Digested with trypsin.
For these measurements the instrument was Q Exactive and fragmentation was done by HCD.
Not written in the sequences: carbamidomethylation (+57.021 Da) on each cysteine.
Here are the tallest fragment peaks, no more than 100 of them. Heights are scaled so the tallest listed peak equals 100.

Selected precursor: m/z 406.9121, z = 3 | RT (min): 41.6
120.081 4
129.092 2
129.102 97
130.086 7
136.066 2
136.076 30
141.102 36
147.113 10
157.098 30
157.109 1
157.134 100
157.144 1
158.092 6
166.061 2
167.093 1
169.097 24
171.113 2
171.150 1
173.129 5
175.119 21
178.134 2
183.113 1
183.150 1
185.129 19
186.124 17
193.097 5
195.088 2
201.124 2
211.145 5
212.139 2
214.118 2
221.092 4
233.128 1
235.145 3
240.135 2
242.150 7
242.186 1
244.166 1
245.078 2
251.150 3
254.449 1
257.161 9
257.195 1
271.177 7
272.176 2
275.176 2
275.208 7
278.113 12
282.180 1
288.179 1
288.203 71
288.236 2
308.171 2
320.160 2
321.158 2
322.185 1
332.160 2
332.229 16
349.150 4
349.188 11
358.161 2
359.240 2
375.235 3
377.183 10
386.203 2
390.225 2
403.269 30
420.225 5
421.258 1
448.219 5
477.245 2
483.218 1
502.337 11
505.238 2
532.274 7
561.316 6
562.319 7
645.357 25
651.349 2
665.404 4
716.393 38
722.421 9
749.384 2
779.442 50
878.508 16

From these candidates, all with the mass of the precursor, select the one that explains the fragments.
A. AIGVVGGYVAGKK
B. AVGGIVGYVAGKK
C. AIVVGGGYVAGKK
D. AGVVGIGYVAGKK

Answer: A

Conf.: high, 99%
Labelled peaks: 157.134 [a2], 129.102 [y1-18], 779.442 [y8], 403.269 [y4], 136.076 [imm. Y], 185.129 [b2], 332.229 [y3], 878.508 [y9], 278.113 [int. GGY], 502.337 [y5], 147.113 [y1], 377.183 [int. VGGY], 722.421 [y7], 257.161 [int. AGK], 275.208 [y2], 242.150 [b3], 130.086 [y1-17], 665.404 [y6], 214.118 [int. VGG], 320.160 [int. GYV], 390.225 [y8(2+)]